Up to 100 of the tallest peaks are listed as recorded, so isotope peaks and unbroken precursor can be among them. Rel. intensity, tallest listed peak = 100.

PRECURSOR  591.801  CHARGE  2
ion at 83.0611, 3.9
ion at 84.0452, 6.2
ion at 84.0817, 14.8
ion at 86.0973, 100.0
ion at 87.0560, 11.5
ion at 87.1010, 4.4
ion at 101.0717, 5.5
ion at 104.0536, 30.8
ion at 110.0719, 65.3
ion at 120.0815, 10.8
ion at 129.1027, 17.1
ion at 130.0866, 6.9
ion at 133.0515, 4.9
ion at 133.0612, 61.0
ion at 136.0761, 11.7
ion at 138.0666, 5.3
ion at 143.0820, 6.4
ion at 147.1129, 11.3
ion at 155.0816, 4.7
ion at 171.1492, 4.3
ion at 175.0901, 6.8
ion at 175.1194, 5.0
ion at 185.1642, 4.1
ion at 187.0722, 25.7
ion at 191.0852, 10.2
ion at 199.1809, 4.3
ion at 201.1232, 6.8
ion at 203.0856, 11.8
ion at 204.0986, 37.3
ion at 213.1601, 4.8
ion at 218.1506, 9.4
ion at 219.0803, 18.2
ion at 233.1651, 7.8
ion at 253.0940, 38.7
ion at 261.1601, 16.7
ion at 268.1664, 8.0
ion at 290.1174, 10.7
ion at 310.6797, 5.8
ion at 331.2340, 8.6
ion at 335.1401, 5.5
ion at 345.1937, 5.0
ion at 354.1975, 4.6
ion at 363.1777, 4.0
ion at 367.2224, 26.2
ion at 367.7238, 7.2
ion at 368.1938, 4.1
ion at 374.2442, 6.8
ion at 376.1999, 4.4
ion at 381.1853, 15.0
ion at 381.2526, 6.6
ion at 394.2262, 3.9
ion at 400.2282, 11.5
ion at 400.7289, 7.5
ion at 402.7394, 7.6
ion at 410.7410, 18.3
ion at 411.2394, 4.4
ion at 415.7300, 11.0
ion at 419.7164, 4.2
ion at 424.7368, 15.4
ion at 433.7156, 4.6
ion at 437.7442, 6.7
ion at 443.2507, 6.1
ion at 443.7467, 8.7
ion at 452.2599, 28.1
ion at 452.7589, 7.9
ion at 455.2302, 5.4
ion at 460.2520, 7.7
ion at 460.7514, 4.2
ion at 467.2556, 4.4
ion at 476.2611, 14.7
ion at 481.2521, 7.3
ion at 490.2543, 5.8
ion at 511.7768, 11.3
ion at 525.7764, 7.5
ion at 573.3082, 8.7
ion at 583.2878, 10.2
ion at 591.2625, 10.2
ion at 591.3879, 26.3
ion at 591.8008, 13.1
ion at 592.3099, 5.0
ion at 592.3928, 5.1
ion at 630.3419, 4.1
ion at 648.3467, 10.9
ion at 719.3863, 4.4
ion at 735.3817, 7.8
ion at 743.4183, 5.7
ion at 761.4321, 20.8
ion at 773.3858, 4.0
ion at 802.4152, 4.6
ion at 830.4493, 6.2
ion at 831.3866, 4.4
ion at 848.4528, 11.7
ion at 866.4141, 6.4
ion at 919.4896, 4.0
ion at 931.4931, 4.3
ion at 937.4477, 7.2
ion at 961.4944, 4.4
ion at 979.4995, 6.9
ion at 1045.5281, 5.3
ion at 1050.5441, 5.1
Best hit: HDKPGLLSMAN - almost certain, 99%
Monoisotopic mass: 1181.5863 Da | Intensity explained: 57% | Bond coverage: 8 of 10 | Protein: Peptidyl-prolyl cis-trans isomerase (FUG_LOCUS258139, A0A4V6J9D7) | Measured neutral mass: 1181.587 Da
Annotation:
immonium K-NH3	84.0817
immonium L/I	86.0973
immonium N	87.0560
immonium L/I isotope	87.1010
immonium M	104.0536
immonium H	110.0719
y1	133.0612
internal PG	155.0816
internal MA-CO	175.0901
y2-NH3	187.0722
internal SM-CO	191.0852
internal LS	201.1232
internal MA	203.0856
y2	204.0986
internal SM	219.0803
b2	253.0940
internal PGL	268.1664
internal SMA	290.1174
y3	335.1401
b3-H2O	363.1777
b3	381.1853
internal PGLL	381.2526
b8-H2O²⁺	415.7300
b8²⁺	424.7368
b9-H2O²⁺	481.2521
b9²⁺	490.2543
b10²⁺	525.7764
parent-NH3²⁺	583.2878
parent²⁺	591.8008
b6-H2O	630.3419
b6	648.3467
b7-H2O	743.4183
b7	761.4321
y8	802.4152
b8-H2O	830.4493
b8	848.4528
b9-H2O	961.4944
b9	979.4995
y10	1045.5281
b10	1050.5441

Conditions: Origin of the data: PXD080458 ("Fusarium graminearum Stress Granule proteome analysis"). This one is from Fusarium graminearum. Sample conditions: extract: stress granule-enriched fraction. The peptides come from proteins digested with trypsin. Mass spectrometer used: Q Exactive.